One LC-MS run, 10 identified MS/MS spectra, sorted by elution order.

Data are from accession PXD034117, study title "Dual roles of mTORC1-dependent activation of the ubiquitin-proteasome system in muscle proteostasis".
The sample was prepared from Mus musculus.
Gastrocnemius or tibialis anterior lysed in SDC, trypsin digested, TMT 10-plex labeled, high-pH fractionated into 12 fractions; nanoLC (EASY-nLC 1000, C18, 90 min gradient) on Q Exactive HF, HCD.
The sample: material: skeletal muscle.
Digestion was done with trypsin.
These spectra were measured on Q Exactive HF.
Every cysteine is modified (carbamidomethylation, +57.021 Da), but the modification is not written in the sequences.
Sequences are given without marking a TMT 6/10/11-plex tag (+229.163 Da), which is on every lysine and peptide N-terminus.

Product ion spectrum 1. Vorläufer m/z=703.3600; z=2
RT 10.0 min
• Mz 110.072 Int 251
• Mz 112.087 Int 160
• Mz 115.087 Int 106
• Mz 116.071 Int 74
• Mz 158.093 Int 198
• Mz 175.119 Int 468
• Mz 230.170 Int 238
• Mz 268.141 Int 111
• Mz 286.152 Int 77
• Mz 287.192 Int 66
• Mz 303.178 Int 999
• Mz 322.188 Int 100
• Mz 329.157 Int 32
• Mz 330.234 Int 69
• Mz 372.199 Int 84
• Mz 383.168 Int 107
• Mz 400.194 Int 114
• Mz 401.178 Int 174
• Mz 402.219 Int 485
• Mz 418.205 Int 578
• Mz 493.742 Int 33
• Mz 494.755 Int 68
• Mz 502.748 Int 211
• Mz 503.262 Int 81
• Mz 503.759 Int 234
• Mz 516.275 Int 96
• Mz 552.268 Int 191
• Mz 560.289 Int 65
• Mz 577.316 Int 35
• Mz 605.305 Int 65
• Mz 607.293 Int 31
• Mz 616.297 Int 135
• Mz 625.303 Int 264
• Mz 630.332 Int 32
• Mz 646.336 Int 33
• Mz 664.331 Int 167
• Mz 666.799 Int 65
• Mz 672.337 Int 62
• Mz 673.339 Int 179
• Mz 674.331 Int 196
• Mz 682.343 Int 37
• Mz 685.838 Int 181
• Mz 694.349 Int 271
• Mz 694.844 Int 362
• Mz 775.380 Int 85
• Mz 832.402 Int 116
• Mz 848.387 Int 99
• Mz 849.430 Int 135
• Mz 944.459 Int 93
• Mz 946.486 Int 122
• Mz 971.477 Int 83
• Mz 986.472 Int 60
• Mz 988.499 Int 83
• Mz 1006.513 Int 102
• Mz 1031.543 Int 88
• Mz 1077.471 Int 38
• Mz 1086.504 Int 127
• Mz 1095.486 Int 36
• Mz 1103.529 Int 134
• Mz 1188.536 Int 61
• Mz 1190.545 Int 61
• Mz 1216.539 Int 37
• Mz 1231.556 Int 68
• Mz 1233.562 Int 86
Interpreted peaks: {"y_1 +R": 175.119, "y_3 +GA": 303.178, "y_4 +D": 418.205, "y_10 2+": 502.748, "b_1 +G": 287.192, "b_2 +D": 402.219, "b_3 +T": 503.262, "b_4 +G": 560.289, "b_5 +N": 674.331, "b_6 +T": 775.380, "b_7 +G": 832.402, "b_8 +R": 988.499, "b_8 2+": 494.755, "b_9 +D": 1103.529, "b_9 2+": 552.268, "b_11 2+ +GA": 616.297, "y_1-NH3": 158.093, "y_3-NH3": 286.152, "y_4-H2O": 400.194, "y_4-NH3": 401.178, "y_10-H2O": 986.472, "y_10-H2O 2+": 493.742, "b_8-NH3": 971.477, "b_9-NH3": 1086.504, "b_11-H2O 2+": 607.293, "a_5": 646.336, "p-H2O 2+": 694.349, "p-NH3 2+": 694.844, "int. GRD": 329.157, "imm R-NH3": 112.087, "cleaved tag": 230.170}
Hits:
1. GDTGNTGRDGAR 90%
Precursor error: +10.4 ppm; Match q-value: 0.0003

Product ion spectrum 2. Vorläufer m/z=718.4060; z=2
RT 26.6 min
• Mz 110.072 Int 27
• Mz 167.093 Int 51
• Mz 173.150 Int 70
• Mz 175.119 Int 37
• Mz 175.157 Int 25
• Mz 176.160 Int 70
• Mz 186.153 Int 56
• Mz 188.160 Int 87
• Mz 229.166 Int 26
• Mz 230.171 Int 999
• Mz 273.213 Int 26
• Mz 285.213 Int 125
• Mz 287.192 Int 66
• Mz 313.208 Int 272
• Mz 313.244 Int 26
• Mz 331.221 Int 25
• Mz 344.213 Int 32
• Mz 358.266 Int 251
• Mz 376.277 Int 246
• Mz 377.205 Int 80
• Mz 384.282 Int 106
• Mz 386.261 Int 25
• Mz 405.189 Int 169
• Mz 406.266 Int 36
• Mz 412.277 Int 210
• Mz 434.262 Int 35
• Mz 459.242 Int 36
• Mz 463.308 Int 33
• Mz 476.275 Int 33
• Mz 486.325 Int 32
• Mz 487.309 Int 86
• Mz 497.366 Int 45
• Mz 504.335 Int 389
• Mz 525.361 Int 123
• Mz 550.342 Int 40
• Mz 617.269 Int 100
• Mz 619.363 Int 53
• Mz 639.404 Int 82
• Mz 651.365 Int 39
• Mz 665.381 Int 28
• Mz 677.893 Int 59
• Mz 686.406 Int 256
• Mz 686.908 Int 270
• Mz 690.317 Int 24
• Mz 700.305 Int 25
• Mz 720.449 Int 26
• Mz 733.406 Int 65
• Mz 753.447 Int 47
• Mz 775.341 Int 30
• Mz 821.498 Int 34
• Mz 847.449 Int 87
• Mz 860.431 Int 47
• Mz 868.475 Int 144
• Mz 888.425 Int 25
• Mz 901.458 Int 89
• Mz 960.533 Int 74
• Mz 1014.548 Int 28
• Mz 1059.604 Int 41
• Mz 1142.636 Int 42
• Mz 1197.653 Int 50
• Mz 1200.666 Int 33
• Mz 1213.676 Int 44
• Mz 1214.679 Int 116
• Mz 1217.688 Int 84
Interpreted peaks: {"y_1 +K": 376.277, "y_2 +Q": 504.335, "y_3 +D": 619.363, "y_4 +N": 733.406, "y_5 +N": 847.449, "y_6 +L": 960.533, "y_7 +V": 1059.604, "b_1 +M[Oxidation]": 377.205, "b_2 +V": 476.275, "y_1-H2O": 358.266, "y_2-H2O": 486.325, "y_2-NH3": 487.309, "b_2-CH4SO": 412.277, "b_3-CH4SO": 525.361, "b_4-CH4SO": 639.404, "b_5-CH4SO": 753.447, "b_6-CH4SO": 868.475, "p-CH4SO 2+": 686.406, "cleaved tag": 230.171, "p-CH4SO 2+ isotope": 686.908}
Hits:
1. M[Oxidation]VLNNDQK 99%
Precursor error: +4.7 ppm; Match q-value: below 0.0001

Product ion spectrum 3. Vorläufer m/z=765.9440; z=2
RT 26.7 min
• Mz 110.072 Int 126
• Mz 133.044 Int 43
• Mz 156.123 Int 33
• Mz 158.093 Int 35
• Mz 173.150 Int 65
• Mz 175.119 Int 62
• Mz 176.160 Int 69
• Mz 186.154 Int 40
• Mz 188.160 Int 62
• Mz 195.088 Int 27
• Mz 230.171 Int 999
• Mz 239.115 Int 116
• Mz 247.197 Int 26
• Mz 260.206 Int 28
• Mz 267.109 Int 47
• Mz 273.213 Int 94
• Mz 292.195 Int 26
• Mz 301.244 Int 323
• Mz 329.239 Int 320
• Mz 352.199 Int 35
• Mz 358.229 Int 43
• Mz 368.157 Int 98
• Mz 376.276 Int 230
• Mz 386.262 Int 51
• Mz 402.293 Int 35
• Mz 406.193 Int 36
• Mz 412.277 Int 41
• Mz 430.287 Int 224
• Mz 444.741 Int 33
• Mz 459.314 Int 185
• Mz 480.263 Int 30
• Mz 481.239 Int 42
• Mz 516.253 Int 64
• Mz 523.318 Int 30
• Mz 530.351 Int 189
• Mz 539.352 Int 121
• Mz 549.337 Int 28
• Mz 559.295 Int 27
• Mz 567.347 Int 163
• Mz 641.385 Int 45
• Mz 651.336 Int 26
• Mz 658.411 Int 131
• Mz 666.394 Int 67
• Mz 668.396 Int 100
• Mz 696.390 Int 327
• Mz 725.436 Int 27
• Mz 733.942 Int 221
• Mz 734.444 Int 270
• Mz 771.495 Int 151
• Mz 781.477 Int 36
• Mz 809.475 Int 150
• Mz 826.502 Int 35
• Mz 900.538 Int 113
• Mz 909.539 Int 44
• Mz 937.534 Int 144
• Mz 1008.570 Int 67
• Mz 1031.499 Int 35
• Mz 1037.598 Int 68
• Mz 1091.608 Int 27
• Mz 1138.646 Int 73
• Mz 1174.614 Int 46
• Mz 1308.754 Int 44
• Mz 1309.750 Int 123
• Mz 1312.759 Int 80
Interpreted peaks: {"y_1 +K": 376.276, "y_2 +M[Oxidation]": 523.318, "b_1 +V": 329.239, "b_2 +T": 430.287, "b_3 +H": 567.347, "b_4 +E": 696.390, "b_5 +L": 809.475, "b_6 +Q": 937.534, "b_7 +A": 1008.570, "y_2-CH4SO": 459.314, "y_3-CH4SO": 530.351, "y_4-CH4SO": 658.411, "y_5-CH4SO": 771.495, "y_6-CH4SO": 900.538, "y_7-CH4SO": 1037.598, "y_8-CH4SO": 1138.646, "b_2-H2O": 412.277, "b_3-H2O": 549.337, "b_8-CH4SO": 1091.608, "a_1": 301.244, "a_2": 402.293, "a_3": 539.352, "a_4": 668.396, "a_5": 781.477, "a_6": 909.539, "p-CH4SO 2+": 733.942, "int. THE": 368.157, "int. THEL": 481.239, "imm H": 110.072, "cleaved tag": 230.171, "p-CH4SO 2+ isotope": 734.444}
Hits:
1. VTHELQAM[Oxidation]K 99%
Precursor error: +6.1 ppm; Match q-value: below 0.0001

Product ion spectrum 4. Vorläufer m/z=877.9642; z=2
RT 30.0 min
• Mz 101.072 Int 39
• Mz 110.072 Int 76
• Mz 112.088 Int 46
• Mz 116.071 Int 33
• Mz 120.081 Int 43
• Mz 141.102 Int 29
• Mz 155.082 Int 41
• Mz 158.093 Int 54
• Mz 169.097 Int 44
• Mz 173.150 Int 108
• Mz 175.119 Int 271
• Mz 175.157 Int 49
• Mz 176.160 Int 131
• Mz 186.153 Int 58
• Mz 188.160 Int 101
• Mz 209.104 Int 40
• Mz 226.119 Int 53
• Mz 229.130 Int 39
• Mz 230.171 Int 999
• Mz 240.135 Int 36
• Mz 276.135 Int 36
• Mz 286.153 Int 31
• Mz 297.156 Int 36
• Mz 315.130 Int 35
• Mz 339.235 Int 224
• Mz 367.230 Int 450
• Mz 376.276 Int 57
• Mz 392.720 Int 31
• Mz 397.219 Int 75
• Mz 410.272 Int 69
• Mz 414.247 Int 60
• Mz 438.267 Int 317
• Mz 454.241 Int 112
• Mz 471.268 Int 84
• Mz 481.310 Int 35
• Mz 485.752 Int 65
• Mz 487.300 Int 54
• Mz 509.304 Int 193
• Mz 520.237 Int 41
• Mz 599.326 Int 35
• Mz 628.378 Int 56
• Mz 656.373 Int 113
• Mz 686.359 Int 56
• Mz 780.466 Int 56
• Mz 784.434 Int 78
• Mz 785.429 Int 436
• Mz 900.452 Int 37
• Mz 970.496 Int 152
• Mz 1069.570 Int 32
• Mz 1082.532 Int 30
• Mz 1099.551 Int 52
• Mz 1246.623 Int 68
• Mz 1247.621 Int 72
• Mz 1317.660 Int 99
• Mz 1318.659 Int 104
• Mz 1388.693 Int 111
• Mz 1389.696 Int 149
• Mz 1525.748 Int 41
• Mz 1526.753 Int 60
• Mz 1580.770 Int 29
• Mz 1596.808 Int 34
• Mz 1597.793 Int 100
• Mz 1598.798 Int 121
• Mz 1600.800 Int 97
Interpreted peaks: {"y_1 +R": 175.119, "y_4 +PAA": 414.247, "y_5 +G": 471.268, "y_6 +Q": 599.326, "y_7 +S": 686.359, "y_8 +V": 785.429, "y_9 +D": 900.452, "y_11 +QA": 1099.551, "y_12 +F": 1246.623, "y_13 +A": 1317.660, "y_14 +A": 1388.693, "b_1 +H": 367.230, "b_2 +A": 438.267, "b_3 +A": 509.304, "b_4 +F": 656.373, "b_5 +Q": 784.434, "b_7 +AD": 970.496, "b_7 2+": 485.752, "b_8 +V": 1069.570, "y_1-NH3": 158.093, "y_2-NH3": 229.130, "y_4-NH3": 397.219, "y_5-NH3": 454.241, "y_11-NH3": 1082.532, "a_1": 339.235, "a_2": 410.272, "a_3": 481.310, "a_4": 628.378, "int. PA-CO": 141.102, "int. GP": 155.082, "int. PA": 169.097, "int. GPA": 226.119, "int. PAA": 240.135, "int. FQ": 276.135, "int. GPAA": 297.156, "int. QAD": 315.130, "imm Q": 101.072, "imm H": 110.072, "imm R-NH3": 112.088, "imm F": 120.081, "cleaved tag": 230.171, "y_12 isotope": 1247.621, "y_13 isotope": 1318.659, "y_14 isotope": 1389.696}
Hits:
1. HAAFQADVSQGPAAR 99%
Precursor error: +4.3 ppm; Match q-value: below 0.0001

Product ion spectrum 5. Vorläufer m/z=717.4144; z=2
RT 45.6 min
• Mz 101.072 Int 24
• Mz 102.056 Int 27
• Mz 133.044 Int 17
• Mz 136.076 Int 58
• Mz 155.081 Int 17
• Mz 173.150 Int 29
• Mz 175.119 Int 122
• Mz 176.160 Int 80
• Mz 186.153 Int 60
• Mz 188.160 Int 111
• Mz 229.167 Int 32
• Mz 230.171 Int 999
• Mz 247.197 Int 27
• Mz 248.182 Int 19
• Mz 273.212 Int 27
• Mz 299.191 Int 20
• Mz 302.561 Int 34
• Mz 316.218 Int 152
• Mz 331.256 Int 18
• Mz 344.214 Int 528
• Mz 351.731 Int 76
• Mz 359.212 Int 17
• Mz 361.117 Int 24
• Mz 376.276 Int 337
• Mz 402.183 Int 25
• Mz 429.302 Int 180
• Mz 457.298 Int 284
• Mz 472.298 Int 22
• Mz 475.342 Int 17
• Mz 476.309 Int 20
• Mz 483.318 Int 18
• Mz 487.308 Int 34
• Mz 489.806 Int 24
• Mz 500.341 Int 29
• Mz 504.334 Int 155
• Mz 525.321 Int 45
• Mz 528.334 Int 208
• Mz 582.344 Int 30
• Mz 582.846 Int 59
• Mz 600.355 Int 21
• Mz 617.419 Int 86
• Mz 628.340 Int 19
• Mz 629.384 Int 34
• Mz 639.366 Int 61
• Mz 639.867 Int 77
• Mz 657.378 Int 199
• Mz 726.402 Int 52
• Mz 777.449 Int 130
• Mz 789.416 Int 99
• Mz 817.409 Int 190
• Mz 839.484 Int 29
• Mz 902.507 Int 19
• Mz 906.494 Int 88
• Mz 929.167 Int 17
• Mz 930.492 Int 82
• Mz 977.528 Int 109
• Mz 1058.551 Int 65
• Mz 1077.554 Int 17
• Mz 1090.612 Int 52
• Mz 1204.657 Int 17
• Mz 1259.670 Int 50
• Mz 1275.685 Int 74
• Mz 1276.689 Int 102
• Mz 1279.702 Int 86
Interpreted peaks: {"y_1 +K": 376.276, "y_2 +Q": 504.334, "y_3 +L": 617.419, "y_4 +C": 777.449, "y_5 +E": 906.494, "y_6 +A": 977.528, "y_7 +L": 1090.612, "b_1 +N": 344.214, "b_2 +L": 457.298, "b_3 +A": 528.334, "b_4 +E": 657.378, "b_5 +C": 817.409, "b_6 +L": 930.492, "b_7 +Q": 1058.551, "y_2-NH3": 487.308, "b_4-H2O": 639.366, "a_1": 316.218, "a_2": 429.302, "a_3": 500.341, "a_4": 629.384, "a_5": 789.416, "int. AEC": 361.117, "int. CLQ": 402.183, "imm Q": 101.072, "imm E": 102.056, "imm C(cam)": 133.044, "cleaved tag": 230.171}
Hits:
1. NLAECLQK 99%
Precursor error: +2.0 ppm; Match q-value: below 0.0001

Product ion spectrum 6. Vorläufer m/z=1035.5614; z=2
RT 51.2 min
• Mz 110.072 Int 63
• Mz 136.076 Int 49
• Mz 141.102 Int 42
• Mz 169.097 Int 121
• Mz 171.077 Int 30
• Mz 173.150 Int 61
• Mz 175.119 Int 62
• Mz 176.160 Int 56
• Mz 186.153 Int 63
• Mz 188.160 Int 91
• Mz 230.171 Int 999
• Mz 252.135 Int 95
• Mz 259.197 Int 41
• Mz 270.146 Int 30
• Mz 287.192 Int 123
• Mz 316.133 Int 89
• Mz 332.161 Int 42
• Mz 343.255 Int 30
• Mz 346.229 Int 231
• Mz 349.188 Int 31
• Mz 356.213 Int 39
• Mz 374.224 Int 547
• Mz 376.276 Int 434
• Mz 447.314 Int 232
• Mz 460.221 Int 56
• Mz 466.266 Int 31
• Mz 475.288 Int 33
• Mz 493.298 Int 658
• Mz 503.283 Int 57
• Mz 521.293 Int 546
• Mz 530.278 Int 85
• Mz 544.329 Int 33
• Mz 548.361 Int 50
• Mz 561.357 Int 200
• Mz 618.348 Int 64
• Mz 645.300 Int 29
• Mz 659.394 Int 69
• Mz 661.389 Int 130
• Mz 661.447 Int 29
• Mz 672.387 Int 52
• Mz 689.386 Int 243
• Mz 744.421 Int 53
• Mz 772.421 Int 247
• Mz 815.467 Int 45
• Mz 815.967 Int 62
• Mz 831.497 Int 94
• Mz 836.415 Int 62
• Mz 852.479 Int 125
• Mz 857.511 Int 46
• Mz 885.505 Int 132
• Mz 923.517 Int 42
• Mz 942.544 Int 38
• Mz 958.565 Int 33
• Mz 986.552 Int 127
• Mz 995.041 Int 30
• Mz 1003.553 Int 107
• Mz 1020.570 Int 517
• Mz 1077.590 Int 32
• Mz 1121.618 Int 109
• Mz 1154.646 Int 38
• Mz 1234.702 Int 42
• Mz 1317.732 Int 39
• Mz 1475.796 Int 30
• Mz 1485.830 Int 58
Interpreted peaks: {"y_1 +K": 376.276, "y_2 +A": 447.314, "y_3 +N": 561.357, "y_5 +YQ": 852.479, "y_6 +A": 923.517, "y_7 +P": 1020.570, "y_8 +T": 1121.618, "y_9 +I": 1234.702, "b_1 +G": 287.192, "b_2 +S": 374.224, "b_3 +F": 521.293, "b_4 +P": 618.348, "b_5 +A": 689.386, "b_6 +M[Oxidation]": 836.415, "y_3-NH3": 544.329, "y_4-NH3": 672.387, "y_10-CH4SO": 1317.732, "y_12-CH4SO": 1485.830, "b_2-H2O": 356.213, "b_3-H2O": 503.283, "b_6-CH4SO": 772.421, "b_7-CH4SO": 885.505, "b_8-CH4SO": 986.552, "b_10-CH4SO": 1154.646, "a_1": 259.197, "a_2": 346.229, "a_3": 493.298, "a_5": 661.389, "int. PA-CO": 141.102, "int. PA": 169.097, "int. TPA-H2O": 252.135, "int. TPA": 270.146, "int. PAM[Oxidation]": 316.133, "int. SFP": 332.161, "int. PAYQ": 460.221, "int. PAYQNA": 645.300, "imm Y": 136.076, "cleaved tag": 230.171}
Hits:
1. GSFPAM[Oxidation]ITPAYQNAK 99%
Precursor error: +2.9 ppm; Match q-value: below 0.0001

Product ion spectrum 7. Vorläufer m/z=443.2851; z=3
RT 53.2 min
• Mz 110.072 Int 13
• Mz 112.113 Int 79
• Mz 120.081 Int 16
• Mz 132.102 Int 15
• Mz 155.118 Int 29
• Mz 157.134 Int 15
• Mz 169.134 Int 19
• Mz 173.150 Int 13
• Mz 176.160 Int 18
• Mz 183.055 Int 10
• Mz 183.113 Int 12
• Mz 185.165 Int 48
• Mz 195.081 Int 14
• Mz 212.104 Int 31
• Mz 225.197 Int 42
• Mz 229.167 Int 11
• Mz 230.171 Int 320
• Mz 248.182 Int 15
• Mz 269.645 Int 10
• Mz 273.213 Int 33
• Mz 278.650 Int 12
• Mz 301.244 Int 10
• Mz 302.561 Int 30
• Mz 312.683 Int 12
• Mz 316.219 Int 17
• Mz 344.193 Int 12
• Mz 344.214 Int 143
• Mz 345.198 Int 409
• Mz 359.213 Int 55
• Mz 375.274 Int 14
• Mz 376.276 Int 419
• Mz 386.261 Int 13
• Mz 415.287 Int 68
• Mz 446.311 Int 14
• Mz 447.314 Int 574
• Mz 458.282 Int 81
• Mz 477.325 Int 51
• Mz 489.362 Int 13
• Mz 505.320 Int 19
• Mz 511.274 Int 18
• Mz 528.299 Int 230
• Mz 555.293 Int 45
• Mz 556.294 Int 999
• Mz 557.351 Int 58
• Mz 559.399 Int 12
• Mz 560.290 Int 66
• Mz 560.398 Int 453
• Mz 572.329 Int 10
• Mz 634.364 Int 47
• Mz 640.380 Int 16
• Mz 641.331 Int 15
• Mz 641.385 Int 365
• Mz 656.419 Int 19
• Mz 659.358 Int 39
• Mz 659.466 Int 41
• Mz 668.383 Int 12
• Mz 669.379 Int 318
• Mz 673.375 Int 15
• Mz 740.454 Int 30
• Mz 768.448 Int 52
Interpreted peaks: {"y_1 +K": 376.276, "y_2 +A": 447.314, "y_3 +I": 560.398, "y_4 +V": 659.466, "b_1 +D": 345.198, "b_3 +PN": 556.294, "b_4 +I": 669.379, "b_5 +V": 768.448, "a_3": 528.299, "a_4": 641.385, "a_5": 740.454, "int. PN": 212.104, "cleaved tag": 230.171}
Hits:
1. DPNIVIAK 99%
Precursor error: +4.4 ppm; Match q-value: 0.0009

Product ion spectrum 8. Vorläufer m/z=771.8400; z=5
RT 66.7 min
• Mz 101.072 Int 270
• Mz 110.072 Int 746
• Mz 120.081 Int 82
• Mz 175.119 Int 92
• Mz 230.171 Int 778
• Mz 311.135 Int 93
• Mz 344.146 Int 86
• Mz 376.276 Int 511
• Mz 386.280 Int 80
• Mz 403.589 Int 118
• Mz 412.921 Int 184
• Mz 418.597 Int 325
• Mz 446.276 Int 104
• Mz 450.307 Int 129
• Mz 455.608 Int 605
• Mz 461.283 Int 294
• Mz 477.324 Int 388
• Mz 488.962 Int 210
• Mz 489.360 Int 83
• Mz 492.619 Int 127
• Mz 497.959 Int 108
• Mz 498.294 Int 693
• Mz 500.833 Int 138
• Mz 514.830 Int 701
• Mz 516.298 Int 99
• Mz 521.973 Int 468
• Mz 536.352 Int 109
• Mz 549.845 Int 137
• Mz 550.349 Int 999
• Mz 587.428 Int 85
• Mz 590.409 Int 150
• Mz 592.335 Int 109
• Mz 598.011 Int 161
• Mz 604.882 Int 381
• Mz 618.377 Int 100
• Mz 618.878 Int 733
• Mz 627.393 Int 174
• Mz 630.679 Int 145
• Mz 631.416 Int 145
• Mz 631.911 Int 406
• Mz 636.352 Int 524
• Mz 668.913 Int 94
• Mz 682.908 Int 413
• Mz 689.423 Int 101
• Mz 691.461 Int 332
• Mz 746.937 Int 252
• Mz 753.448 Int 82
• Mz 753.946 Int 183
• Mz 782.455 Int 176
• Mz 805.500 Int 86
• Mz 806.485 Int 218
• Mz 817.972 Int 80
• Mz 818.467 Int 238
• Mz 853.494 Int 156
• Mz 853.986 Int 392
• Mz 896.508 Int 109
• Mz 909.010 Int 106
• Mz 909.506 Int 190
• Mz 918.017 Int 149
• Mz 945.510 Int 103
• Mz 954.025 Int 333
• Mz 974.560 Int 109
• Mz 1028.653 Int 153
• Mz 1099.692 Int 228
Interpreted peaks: {"y_1 +K": 376.276, "b_1 +K": 587.428, "b_3 2+ +AL": 386.280, "b_4 2+ +Q": 450.307, "b_5 +E": 1028.653, "b_5 2+": 514.830, "b_6 +A": 1099.692, "b_6 2+": 550.349, "b_7 2+ +H": 618.878, "b_7 3+": 412.921, "b_8 2+ +Q": 682.908, "b_8 3+": 455.608, "b_9 2+ +Q": 746.937, "b_9 3+": 498.294, "int. LDD": 344.146, "imm Q": 101.072, "imm H": 110.072, "cleaved tag": 230.171}
Hits:
1. KALQEAHQQTLDDLQAEEDKVNSLSK 90%
Precursor error: +11.4 ppm; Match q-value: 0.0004

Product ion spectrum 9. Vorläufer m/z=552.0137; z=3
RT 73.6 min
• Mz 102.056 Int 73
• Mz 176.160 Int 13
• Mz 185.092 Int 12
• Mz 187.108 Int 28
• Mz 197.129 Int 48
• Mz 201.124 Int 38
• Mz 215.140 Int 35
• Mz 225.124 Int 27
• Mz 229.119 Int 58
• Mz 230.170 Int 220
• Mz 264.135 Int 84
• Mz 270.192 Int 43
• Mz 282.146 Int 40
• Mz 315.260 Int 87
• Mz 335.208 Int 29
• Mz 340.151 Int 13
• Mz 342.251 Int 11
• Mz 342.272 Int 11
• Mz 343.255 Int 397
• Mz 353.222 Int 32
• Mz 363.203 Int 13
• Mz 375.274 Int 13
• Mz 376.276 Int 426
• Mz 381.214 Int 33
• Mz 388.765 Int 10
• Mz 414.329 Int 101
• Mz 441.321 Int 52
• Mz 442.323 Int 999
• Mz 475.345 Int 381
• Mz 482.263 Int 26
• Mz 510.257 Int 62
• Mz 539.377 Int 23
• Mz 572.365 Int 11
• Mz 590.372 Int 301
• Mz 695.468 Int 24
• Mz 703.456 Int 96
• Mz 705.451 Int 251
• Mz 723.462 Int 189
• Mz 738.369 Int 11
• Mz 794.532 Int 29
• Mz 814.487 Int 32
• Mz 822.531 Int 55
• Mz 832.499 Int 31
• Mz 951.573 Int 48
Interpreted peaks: {"y_1 +K": 376.276, "y_2 +V": 475.345, "y_3 +D": 590.372, "y_4 +L": 703.456, "y_5 +E": 832.499, "b_1 +L": 343.255, "b_2 +V": 442.323, "b_3 +P": 539.377, "b_5 +PS": 723.462, "b_6 +V": 822.531, "b_7 +E": 951.573, "y_3-H2O": 572.365, "y_5-H2O": 814.487, "b_5-H2O": 705.451, "a_1": 315.260, "a_2": 414.329, "a_5": 695.468, "a_6": 794.532, "int. PS": 185.092, "int. SV": 187.108, "int. VP": 197.129, "int. VE-CO": 201.124, "int. VE": 229.119, "int. PPS-H2O": 264.135, "int. PPS": 282.146, "int. VPPS": 381.214, "int. PPSVE": 510.257, "imm E": 102.056, "cleaved tag": 230.170}
Hits:
1. LVPPSVELDVK 99%
Precursor error: +4.5 ppm; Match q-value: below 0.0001

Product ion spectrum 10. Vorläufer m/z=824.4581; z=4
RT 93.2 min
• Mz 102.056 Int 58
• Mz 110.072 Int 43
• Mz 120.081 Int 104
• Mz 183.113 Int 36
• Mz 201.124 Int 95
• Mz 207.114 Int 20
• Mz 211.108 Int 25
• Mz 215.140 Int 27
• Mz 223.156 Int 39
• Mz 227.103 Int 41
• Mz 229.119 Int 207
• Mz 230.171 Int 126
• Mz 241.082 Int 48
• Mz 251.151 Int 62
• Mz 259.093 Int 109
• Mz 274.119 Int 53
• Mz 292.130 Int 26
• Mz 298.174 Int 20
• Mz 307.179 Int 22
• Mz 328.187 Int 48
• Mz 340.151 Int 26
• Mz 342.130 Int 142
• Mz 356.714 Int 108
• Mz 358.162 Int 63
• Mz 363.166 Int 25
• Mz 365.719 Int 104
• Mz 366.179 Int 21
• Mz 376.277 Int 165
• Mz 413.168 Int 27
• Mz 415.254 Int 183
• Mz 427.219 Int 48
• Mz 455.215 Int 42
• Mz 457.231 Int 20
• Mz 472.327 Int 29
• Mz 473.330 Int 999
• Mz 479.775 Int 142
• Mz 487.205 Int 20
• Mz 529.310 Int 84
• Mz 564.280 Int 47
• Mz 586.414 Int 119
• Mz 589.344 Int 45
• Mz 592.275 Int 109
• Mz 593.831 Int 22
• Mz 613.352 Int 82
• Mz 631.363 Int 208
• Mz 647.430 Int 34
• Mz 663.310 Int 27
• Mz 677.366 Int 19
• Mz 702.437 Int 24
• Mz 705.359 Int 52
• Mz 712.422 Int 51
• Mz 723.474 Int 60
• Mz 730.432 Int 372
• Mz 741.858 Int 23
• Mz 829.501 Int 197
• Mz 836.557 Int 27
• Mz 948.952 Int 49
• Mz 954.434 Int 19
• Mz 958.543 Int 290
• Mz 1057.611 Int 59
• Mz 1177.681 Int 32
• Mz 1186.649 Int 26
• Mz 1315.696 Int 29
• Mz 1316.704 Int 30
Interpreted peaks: {"y_1 +K": 376.277, "y_2 +P": 473.330, "y_3 +I": 586.414, "y_4 +H": 723.474, "y_5 +I": 836.557, "y_8 +PED": 1177.681, "y_8 2+": 589.344, "b_5": 631.363, "b_6 +V": 730.432, "b_7 +V": 829.501, "b_8 +E": 958.543, "b_9 +V": 1057.611, "b_10 +E": 1186.649, "b_11 +E": 1315.696, "b_5-H2O": 613.352, "b_6-H2O": 712.422, "a_6": 702.437, "int. TV-H2O": 183.113, "int. TV": 201.124, "int. VE-H2O": 211.108, "int. IH-CO": 223.156, "int. PE": 227.103, "int. VE": 229.119, "int. EE-H2O": 241.082, "int. IH": 251.151, "int. EE": 259.093, "int. GSF-H2O": 274.119, "int. GSF": 292.130, "int. VVE": 328.187, "int. EVE-H2O": 340.151, "int. PED": 342.130, "int. EVE": 358.162, "int. GSFA": 363.166, "int. DIH": 366.179, "int. APED": 413.168, "int. PEDI": 455.215, "int. VEVE": 457.231, "int. EVEE": 487.205, "int. PEDIH": 592.275, "int. PEDIHI": 705.359, "imm E": 102.056, "imm H": 110.072, "imm F": 120.081, "cleaved tag": 230.171, "b_11 isotope": 1316.704}
Hits:
1. AAGTTVVEVEEIVDIGSFAPEDIHIPK 99%
Precursor error: +7.0 ppm; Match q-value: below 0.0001